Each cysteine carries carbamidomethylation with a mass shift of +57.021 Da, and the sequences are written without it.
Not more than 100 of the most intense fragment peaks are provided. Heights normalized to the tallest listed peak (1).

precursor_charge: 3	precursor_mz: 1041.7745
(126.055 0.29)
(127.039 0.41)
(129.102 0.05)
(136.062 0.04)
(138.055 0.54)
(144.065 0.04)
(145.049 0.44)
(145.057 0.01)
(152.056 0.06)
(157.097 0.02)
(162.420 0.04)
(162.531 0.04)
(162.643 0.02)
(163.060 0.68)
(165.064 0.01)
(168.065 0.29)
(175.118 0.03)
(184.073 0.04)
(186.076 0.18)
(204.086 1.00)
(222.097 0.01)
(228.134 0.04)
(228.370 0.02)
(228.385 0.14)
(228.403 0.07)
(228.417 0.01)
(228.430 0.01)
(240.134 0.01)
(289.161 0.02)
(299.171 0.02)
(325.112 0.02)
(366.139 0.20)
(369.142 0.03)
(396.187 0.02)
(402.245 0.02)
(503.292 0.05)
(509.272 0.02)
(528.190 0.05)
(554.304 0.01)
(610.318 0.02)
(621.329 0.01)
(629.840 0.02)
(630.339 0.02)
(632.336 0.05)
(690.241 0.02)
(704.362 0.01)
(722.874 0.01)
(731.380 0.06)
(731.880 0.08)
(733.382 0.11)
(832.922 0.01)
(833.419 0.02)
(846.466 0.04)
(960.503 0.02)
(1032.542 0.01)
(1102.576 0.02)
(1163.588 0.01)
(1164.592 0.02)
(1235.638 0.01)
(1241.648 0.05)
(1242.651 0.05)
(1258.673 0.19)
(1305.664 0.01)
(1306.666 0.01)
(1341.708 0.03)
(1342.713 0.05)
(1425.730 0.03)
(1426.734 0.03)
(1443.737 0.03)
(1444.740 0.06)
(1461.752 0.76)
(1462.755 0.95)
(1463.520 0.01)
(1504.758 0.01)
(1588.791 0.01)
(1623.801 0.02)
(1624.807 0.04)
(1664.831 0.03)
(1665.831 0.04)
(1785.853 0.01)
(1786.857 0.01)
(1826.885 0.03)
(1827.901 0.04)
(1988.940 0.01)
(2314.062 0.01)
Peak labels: 175.12 -> y(1); 289.16 -> y(2); 402.25 -> y(3); 503.29 -> y(4); 632.34 -> y(5); 733.38 -> y(6); 846.47 -> y(7); 960.50 -> y(8); 1102.58 -> y(10); 157.10 -> b(2); 228.13 -> b(3); 299.17 -> b(4); 396.19 -> b(5)-NH3; 509.27 -> b(6)-NH3; 610.32 -> b(7)-NH3; 129.10 -> a(2); 138.06 -> HexNAc fragment; 144.07 -> HexNAc fragment; 168.07 -> HexNAc-2H2O; 186.08 -> HexNAc-H2O; 204.09 -> HexNAc; 366.14 -> HexHexNAc; 528.19 -> Hex2HexNAc; 629.84 -> Y0++; 731.38 -> Y1++; 832.92 -> Y2++; 1258.67 -> Y0; 1461.75 -> Y1; 1664.83 -> Y2; 1826.89 -> Y3; 1988.94 -> Y4; 630.34 -> Y0++ 13C; 731.88 -> Y1++ 13C; 833.42 -> Y2++ 13C; 1462.76 -> Y1 13C; 1665.83 -> Y2 13C; 1827.90 -> Y3 13C
Interpretation: GVAAN[+1864.6342]LTETLNR
ID confidence: very likely
Molecular formula: C122H207N19O74 | Theoretical neutral mass: 3122.3019 Da | Precursor error: -0.1 ppm | Matched intensity: 63% | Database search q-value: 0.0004 | Order taken from the database: G1-V2

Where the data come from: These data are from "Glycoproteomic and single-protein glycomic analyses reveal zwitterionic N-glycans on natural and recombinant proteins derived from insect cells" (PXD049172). The study's record names Spodoptera frugiperda and Trichoplusia ni. The sample: strain: Sf9; material: whole cell lysate; medium: IPL-41 medium without additives; time: 4 days; extract: tryptic glycopeptides, IP-HILIC enriched; fraction: IP-HILIC fraction 37. The proteins had been digested by trypsin. Acquisition instrument: Orbitrap Exploris 480.